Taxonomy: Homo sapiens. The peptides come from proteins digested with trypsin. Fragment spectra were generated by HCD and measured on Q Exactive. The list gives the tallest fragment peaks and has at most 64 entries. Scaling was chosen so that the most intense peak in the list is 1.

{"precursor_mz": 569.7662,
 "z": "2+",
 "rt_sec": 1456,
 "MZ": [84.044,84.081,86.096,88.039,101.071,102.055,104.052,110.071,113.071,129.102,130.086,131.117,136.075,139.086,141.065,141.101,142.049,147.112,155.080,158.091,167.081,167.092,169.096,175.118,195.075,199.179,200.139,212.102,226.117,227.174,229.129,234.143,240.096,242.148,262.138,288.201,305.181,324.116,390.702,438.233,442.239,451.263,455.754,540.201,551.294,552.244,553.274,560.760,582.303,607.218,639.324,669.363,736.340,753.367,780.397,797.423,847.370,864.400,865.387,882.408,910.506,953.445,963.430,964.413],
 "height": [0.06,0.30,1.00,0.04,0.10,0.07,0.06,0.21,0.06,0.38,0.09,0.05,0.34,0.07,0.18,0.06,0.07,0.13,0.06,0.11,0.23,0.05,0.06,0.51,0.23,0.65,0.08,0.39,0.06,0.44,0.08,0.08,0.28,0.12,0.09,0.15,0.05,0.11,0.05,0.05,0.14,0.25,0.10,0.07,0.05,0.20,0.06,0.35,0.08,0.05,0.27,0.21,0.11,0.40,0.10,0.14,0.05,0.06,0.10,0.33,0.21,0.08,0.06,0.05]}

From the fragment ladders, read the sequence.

Precursor m/z = 569.7662, charge = 2+, neutral mass = 1137.518 Da.

y series, C-terminal end first, starting from the mass of water plus a proton (19.018):
y1 175.118: +156.100 = R
y2 288.201: +113.083 = L/I
y3 451.263: +163.062 = Y
y4 582.303: +131.040 = M
y5 639.324: +57.021 = G
y6 753.367: +114.043 = N
y7 882.408: +129.041 = E
y8 953.445: +71.037 = A
Intact peptide (MH+) less the final y ion: 185.08 = Q with the terminal +57.02

Answer: the peptide is [Carbamidomethyl]-QAENGMYIR, with calculated mass 1137.524 Da. Note that the steps do not separate L from I.

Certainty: fairly confident, 85%
Fragment annotation:
84.044 imm(E-H2O)
86.096 imm(L/I)
101.071 imm(Q)
102.055 imm(E)
104.052 imm(M)
136.075 imm(Y)
158.091 a1
175.118 y1
229.129 a2
240.096 b2-NH3
288.201 y2
451.263 y3
540.201 b5-NH3
560.760 precursor-H2O++
582.303 y4
639.324 y5
736.340 y6-NH3
753.367 y6
864.400 y7-H2O
865.387 y7-NH3
882.408 y7
953.445 y8
964.413 b8